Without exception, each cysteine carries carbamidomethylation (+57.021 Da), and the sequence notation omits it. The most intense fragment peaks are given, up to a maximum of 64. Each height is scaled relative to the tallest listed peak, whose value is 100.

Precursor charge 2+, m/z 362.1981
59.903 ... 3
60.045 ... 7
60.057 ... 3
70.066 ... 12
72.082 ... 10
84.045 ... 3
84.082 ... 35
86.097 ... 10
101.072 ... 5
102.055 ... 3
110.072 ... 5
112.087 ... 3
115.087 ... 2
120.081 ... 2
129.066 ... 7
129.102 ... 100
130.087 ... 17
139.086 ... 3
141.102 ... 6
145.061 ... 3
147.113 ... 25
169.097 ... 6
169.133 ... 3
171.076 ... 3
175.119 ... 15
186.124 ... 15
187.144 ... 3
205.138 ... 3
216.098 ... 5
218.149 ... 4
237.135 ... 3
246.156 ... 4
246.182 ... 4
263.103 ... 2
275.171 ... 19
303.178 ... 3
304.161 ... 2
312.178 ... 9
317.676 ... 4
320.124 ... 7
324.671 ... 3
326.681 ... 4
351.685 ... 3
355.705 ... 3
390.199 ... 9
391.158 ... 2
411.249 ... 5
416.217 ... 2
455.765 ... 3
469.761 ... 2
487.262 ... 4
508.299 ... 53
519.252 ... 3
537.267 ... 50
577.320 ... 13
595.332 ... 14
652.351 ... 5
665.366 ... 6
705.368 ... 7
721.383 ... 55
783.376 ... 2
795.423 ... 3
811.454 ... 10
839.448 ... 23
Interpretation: AGSPVHR, 0.99
Monoisotopic mass: 722.3824 Da | Precursor error: -1.0 ppm | Matched intensity: 26% | Bonds covered: 6 of 6 | Precursor neutral mass: 722.382 Da | Order not fixed by the main ion series: none
Assignments:
* 60.05 = Imm-S
* 70.07 = Imm-P
* 72.08 = Imm-V
* 101.07 = a(2)
* 110.07 = Imm-H
* 112.09 = Imm-R-NH3
* 129.07 = b(2)
* 175.12 = y(1)
* 216.10 = b(3)
* 312.18 = y(2)
* 317.68 = y(6)-H2O++
* 326.68 = y(6)++
* 411.25 = y(3)
* 508.30 = y(4)
* 577.32 = y(5)-H2O
* 595.33 = y(5)
* 652.35 = y(6)

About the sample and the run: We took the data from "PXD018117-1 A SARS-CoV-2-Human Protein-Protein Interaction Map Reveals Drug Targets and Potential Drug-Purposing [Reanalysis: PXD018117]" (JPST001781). Enzymatic digestion was performed using trypsin. Tandem mass spectra were obtained on Q Exactive Plus.